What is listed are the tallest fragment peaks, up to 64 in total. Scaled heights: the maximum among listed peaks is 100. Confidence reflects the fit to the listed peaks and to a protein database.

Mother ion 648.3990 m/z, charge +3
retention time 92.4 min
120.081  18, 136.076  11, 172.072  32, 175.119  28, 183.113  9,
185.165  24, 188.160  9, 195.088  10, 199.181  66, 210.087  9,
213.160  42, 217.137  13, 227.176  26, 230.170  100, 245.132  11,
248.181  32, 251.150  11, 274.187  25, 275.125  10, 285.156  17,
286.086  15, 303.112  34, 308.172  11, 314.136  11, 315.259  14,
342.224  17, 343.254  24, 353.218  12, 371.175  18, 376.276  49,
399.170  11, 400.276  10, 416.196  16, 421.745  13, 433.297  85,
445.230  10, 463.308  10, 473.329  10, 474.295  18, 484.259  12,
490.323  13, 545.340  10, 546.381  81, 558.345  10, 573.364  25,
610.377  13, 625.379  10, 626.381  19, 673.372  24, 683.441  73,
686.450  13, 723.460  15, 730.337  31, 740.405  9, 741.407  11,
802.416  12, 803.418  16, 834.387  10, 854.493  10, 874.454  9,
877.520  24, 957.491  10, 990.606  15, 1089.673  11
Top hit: LLGNMIVIVLGHHLGK[TMT6plex], 99%
Mods: a TMT 6/10/11-plex tag on K16; Molecular formula: C87[13C]4H156N23[15N]O20S; Theoretical neutral mass: 1942.1753 Da; Cleavages seen: 8 of 15; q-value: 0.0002; Measured neutral mass: 1942.175 Da
Fragment ions: y1 376.28, y2 433.30, y3 546.38, y4 683.44, y4++ 342.22, y6 877.52, y7 990.61, y8 1089.67, y8++ 545.34, b2 227.18, a2 199.18, int LGN 285.16, int GNM 303.11, int LGH 308.17, int LGNM 416.20, int LGHH 445.23, intact tag 230.17

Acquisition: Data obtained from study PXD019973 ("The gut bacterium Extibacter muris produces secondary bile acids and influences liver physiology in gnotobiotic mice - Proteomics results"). In terms of species, the sample is from Mus musculus. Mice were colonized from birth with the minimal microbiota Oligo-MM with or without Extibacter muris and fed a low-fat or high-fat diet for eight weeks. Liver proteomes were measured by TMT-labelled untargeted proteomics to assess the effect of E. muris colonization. Experimental condition: material: liver. The proteins were cleaved with trypsin. Acquisition was done on Q Exactive HF.